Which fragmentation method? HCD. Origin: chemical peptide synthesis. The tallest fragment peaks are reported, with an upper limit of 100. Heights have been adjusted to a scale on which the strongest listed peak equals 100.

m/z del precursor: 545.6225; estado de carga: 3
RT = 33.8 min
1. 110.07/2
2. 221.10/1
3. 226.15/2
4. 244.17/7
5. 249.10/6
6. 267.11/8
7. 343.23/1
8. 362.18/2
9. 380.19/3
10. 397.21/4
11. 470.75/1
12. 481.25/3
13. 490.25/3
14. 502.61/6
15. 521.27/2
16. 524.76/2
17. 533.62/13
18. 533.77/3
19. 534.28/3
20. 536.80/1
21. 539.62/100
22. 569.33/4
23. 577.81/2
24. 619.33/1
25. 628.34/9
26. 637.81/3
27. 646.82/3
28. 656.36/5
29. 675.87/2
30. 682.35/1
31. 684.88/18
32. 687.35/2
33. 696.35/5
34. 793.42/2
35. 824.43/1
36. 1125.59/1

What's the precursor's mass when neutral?
Subtract 1.00728 from the m/z and multiply the result by 3: 1633.846 Da.

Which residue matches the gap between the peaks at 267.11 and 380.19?
A residue mass of 113.08, that of leucine or isoleucine (L/I), matches the observed gap of 113.08.

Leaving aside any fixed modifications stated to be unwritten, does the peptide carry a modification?
Negative.

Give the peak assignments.
immonium H: 110.07
y2-H2O: 226.15
y2: 244.17
b2-H2O: 249.10
b2: 267.11
y3: 343.23
b3-H2O: 362.18
b3: 380.19
y7^2: 397.21
y8^2: 470.75
b8^2: 490.25
y13^3: 502.61
y9^2: 521.27
b9-H2O^2: 524.76
b9^2: 533.77
b9^2 M+1: 534.28
precursor-H2O^3: 539.62
y5: 569.33
y10^2: 577.81
y11-H2O^2: 619.33
y11^2: 628.34
b11-H2O^2: 637.81
b11^2: 646.82
y6: 656.36
y12-H2O^2: 675.87
y12^2: 684.88
b12-H2O^2: 687.35
b12^2: 696.35
y7: 793.42
b7-H2O: 824.43

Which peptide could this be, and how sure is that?
1) EHLTLTFHSPEVPK [99%]